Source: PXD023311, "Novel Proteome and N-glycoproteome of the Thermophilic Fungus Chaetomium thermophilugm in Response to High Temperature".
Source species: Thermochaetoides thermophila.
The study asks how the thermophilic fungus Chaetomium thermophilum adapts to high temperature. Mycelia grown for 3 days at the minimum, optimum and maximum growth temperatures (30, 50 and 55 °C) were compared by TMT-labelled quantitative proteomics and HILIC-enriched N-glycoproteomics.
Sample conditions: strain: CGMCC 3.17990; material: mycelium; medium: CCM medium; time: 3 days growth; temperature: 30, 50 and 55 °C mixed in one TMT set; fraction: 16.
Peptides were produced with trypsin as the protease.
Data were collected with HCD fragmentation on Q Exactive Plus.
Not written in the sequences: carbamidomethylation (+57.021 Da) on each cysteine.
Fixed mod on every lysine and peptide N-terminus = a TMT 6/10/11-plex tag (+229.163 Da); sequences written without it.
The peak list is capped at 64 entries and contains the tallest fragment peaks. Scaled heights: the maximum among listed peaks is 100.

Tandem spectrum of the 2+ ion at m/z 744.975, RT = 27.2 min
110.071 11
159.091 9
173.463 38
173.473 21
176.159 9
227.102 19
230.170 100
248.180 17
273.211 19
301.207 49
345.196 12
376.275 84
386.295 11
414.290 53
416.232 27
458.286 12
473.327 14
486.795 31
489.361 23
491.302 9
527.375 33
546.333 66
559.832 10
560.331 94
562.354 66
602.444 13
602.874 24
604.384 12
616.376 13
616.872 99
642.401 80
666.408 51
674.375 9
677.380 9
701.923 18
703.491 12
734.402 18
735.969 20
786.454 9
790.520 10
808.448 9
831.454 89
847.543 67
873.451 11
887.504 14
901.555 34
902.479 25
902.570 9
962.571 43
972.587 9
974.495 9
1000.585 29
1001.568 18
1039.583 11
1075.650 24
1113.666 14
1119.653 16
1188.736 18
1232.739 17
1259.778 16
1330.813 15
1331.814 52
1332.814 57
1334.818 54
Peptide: ALIDGSTLLK
Confidence: confident, 99%
Molecular formula: C62[13C]8H123N13[15N]2O19 | Theoretical neutral mass: 1487.9329 Da | Explained intensity: 39% | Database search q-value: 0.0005 | Protein's organism: Chaetomium thermophilum | Order not fixed by the main ion series: none
Peak identities:
- tag ion, 230.170
- y1+, 376.275
- b4+, 642.401
- y6+, 847.543
- b2+, 414.290
- b1+, 301.207
- y7+, 962.571
- b3+, 527.375
- b8+, 1000.585
- y8+, 1075.650
- y2+, 489.361
- precursor-H2O++, 735.969
- a1+, 273.211
- y9+, 1188.736
- b9+, 1113.666
- b7+, 887.504
- y3+, 602.444
- y4+, 703.491
- a2+, 386.295
- y5+, 790.520
- a8+, 972.587
- b6+, 786.454